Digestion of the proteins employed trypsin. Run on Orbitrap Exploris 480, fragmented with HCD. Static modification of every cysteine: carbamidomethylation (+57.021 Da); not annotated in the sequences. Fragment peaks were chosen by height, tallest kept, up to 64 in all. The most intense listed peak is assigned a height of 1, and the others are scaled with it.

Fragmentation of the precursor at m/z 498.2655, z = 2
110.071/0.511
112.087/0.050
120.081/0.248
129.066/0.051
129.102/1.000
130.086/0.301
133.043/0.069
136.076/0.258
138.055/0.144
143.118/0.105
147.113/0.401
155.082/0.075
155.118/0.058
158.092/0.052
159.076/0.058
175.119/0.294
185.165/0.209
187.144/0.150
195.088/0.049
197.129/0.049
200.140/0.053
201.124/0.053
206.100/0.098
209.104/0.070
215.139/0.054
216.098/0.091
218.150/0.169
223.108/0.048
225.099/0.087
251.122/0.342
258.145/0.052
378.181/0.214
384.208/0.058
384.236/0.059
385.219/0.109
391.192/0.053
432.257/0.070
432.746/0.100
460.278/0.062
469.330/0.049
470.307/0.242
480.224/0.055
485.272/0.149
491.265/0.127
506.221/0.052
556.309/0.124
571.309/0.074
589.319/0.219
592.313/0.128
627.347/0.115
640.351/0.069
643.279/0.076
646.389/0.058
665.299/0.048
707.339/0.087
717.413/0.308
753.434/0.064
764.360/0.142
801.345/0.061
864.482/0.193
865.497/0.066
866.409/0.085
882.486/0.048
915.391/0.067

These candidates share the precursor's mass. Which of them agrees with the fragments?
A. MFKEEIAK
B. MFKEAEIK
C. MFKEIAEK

Pick A, MFKEEIAK. b and y ions with a match: 8 for A, 6 for B and 6 for C.

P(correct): 0.99
Fragment assignments: 120.081 is imm(F); 129.102 is y1-H2O; 130.086 is y1-NH3; 147.113 is y1; 200.140 is y2-H2O; 201.124 is y2-NH3; 218.150 is y2; 251.122 is a2; 432.746 is y7++; 460.278 is y4; 571.309 is y5-H2O; 589.319 is y5; 665.299 is b5; 717.413 is y6; 864.482 is y7